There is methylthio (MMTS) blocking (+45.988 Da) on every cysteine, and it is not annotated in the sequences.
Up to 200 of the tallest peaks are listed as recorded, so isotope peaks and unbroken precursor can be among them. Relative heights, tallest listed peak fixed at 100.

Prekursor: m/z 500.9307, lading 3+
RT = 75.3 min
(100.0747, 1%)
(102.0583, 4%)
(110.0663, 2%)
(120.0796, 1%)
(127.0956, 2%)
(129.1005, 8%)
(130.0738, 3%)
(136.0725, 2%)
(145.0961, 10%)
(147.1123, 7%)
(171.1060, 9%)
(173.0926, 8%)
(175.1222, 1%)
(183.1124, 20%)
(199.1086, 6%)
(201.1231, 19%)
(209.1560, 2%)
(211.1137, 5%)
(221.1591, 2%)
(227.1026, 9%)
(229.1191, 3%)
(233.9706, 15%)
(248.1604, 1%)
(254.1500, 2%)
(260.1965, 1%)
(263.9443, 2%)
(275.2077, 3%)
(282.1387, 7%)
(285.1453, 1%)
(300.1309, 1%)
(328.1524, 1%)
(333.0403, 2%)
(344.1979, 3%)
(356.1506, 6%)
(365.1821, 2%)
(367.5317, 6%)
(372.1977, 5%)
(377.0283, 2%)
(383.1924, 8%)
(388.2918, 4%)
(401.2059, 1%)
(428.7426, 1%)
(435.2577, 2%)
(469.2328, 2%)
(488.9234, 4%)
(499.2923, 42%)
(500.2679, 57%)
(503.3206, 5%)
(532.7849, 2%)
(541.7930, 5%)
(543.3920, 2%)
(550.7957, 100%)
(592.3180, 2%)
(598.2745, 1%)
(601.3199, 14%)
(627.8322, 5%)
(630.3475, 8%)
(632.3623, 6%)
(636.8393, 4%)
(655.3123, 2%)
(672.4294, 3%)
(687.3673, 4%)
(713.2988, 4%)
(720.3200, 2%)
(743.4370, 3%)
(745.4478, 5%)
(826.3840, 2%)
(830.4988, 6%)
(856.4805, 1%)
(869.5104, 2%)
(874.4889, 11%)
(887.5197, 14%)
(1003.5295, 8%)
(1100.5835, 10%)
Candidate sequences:
  EVATPEELEDLKK	high, 99%
Modifications: none | Elemental formula: C65H109N15O25 | Calculated mass: 1499.7719 Da | Matched intensity: 49% | Bond coverage: 11 of 12 | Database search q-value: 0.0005 | From protein: F-BAR domain-containing protein (HPBE_LOCUS9834, A0A3P7ZEG5) | Residues: 483-495 | Taxon: Heligmosomoides polygyrus | Measured neutral mass: 1499.770 Da | Residues whose order the peaks leave open: E1-V2
Explained peaks: 147.11 y1 | 275.21 y2 | 388.29 y3 | 503.32 y4 | 632.36 y5 | 745.45 y6 | 874.49 y7 | 1003.53 y8 | 1100.58 y9 | 550.80 y9^2+ | 601.32 y10^2+ | 636.84 y11^2+ | 229.12 b2 | 401.21 b4 | 856.48 y7-H2O | 428.74 y7-H2O^2+ | 541.79 y9-H2O^2+ | 592.32 y10-H2O^2+ | 627.83 y11-H2O^2+ | 383.19 b4-H2O | 201.12 a2 | 145.10 internal AT-CO | 173.09 internal AT | 199.11 internal TP | 227.10 internal PE | 328.15 internal TPE | 469.23 internal PEEL | 598.27 internal PEELE | 713.30 internal PEELED

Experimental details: This sample is of Heligmosomoides polygyrus bakeri origin. Recorded for this sample: material: excretory-secretory products; time: L4 stage (6 days post infection). Proteins were subjected to digestion with trypsin. Acquisition instrument: LTQ Orbitrap Elite.